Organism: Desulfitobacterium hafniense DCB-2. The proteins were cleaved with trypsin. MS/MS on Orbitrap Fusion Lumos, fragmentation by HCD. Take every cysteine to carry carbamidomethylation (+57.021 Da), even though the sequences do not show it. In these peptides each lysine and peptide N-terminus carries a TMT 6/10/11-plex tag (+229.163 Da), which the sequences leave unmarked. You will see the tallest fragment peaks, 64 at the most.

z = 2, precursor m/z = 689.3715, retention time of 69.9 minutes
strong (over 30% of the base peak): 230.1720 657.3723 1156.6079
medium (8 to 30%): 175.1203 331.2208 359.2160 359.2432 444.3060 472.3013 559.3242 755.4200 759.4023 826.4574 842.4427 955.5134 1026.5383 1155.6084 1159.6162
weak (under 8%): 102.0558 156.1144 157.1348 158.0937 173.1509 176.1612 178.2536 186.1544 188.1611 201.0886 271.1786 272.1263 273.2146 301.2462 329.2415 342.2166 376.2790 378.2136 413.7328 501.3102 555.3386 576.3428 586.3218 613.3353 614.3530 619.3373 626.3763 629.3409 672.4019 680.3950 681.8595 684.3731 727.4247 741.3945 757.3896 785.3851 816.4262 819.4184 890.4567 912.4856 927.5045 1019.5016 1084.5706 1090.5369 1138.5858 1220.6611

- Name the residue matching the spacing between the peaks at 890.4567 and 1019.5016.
  The peaks are 129.0449 apart, matching glutamate (E) with residue mass 129.0426.

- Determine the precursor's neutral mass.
  The m/z less the proton mass (1.00728), all multiplied by 2, is 1376.728 Da.

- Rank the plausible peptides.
  1. EIM[Oxidation]AEAEAIR (confidence 0.99)

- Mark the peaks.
  657.37 [p-CH4SO(2+)] | 230.17 [tag ion] | 444.31 [a2] | 359.22 [b1] | 175.12 [y1] | 331.22 [a1] | 755.42 [b5-CH4SO] | 559.32 [y5] | 842.44 [y8-CH4SO] | 359.24 [y3] | 826.46 [b6-CH4SO] | 1026.54 [b8-CH4SO] | 472.30 [b2] | 759.40 [y7] | 626.38 [b4-CH4SO] | 555.34 [b3-CH4SO] | 741.39 [y7-H2O] | 271.18 [y2-NH3] | 158.09 [y1-NH3] | 1019.50 [b7] | 819.42 [b5] | 272.13 [int AEA] | 102.06 [imm. E] | 619.34 [b3] | 342.22 [y3-NH3] | 1090.54 [b8] | 890.46 [b6]